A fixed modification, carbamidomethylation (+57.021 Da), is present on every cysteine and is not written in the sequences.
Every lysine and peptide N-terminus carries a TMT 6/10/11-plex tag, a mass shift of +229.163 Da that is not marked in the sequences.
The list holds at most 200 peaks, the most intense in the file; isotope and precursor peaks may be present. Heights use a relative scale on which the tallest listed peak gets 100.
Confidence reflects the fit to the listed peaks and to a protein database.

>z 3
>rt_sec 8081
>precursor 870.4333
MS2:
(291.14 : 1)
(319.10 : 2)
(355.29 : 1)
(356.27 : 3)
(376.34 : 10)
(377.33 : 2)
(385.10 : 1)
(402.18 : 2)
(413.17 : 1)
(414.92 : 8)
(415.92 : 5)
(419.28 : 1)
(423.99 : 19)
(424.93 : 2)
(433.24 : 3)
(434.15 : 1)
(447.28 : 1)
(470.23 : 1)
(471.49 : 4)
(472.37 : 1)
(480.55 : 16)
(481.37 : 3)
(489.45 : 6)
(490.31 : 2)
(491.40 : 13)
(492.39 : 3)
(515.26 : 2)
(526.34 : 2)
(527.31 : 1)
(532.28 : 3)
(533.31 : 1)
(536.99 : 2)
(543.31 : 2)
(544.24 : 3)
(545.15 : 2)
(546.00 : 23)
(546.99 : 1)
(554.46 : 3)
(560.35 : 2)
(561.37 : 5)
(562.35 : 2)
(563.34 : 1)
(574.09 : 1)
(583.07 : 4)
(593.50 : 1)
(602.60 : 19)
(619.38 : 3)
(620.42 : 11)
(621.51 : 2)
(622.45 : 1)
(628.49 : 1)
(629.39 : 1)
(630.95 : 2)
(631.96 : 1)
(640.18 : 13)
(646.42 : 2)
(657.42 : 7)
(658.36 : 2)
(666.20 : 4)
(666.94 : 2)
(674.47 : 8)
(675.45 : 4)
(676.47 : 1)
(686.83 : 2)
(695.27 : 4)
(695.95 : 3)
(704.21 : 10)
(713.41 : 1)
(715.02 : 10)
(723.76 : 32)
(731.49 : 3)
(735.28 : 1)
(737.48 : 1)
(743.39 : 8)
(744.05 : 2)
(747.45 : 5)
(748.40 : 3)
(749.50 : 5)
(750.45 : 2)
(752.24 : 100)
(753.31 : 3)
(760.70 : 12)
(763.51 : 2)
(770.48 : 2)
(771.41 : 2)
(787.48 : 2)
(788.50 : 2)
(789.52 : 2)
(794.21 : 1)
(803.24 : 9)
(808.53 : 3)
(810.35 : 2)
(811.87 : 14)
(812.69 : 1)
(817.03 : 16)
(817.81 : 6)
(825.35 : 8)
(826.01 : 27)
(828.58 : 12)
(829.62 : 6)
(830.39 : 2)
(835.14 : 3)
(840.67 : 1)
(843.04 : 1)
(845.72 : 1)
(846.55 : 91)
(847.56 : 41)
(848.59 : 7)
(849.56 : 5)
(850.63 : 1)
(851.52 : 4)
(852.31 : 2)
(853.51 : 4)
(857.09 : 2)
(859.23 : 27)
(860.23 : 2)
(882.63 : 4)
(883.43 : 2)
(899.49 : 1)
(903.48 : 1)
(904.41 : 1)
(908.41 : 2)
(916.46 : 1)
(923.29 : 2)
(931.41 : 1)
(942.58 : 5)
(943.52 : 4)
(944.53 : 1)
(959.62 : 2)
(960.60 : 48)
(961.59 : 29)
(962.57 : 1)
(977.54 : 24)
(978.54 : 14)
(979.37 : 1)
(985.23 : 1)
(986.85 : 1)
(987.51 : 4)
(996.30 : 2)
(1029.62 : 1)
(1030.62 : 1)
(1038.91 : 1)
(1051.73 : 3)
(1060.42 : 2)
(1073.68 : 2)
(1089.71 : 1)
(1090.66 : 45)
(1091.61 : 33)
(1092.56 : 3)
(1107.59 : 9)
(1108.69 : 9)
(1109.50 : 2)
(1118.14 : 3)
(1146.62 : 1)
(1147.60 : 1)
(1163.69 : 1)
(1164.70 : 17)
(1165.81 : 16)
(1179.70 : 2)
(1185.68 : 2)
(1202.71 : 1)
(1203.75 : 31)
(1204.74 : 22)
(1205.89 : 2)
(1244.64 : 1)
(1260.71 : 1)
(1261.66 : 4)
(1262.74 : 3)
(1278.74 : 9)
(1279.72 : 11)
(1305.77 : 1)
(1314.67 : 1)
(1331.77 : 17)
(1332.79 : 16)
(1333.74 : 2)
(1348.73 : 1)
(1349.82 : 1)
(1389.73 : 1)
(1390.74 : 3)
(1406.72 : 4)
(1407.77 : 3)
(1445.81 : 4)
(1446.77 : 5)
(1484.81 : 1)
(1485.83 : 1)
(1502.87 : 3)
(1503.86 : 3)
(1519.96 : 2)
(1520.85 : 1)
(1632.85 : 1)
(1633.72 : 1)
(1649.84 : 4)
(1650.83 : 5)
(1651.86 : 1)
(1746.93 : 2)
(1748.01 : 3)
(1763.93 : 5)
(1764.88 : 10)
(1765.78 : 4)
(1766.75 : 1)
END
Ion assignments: b11 2+ at 752.24; y5 at 846.55; y6 at 960.60; b7 at 1090.66; y5 M+1 at 847.56; b7 M+1 at 1091.61; b10 2+ at 723.76; b8 at 1203.75; y6 M+1 at 961.59; b6 at 977.54; b7 2+ at 546.00; b8 M+1 at 1204.74; y5 2+ at 423.99; b8 2+ at 602.60; y8 at 1164.70; b9 at 1331.77; b9 M+1 at 1332.79; y12 2+ at 817.03; b6 M+1 at 978.54; y9 2+ at 640.18; y2 at 491.40; y11 2+ at 760.70; y5-H2O at 828.58; y3 at 620.42; y1 at 376.34; y10 2+ at 704.21; y9 at 1278.74; y7 at 1107.59; b12 2+ at 825.35; y5-H2O M+1 at 829.62; b4 at 747.45; b13 at 1763.93; y4 at 749.50; b10 M+1 at 1446.77; y6-H2O at 942.58; b10 at 1445.81; y10 at 1406.72; b13 2+ at 882.63; b12 at 1649.84; y9-NH3 at 1261.66; b3 at 619.38; y10 M+1 at 1407.77; b11 M+1 at 1503.86; b11 at 1502.87; b4 M+1 at 748.40; y4-H2O at 731.49; y9-NH3 M+1 at 1262.74; y2 M+1 at 492.39; y3 M+1 at 621.51; y11 at 1519.96; b13-NH3 at 1746.93; b6-H2O at 959.62; y4 M+1 at 750.45; y1 M+1 at 377.33; y11 M+1 at 1520.85
Call: MEEQTEILQNGFNPEEDK
Conf.: almost certain, 99%
Mass error: +1.8 ppm | Share of listed intensity explained: 65% | Bond coverage: 14 of 17 | From protein: Nucleolar protein 11 (NOL11, Q9H8H0) | Species: Homo sapiens | Neutral mass: 2608.278 Da

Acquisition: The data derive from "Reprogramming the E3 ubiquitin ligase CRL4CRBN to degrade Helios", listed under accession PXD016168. The material is from Homo sapiens. Experimental condition: run type: fraction series; strain: Jurkat; material: cells; health: T-cell acute lymphoblastic leukemia cell line; time: 4 hours; tmt channels: vehicle (DMSO) x3, ALV1 1 µM, ALV2 1 µM; fraction: 18. Protease for the digest: trypsin. Acquisition details: instrument Orbitrap Fusion Lumos, fragmentation CID. Expect fragment mass errors of up to 0.5 m/z.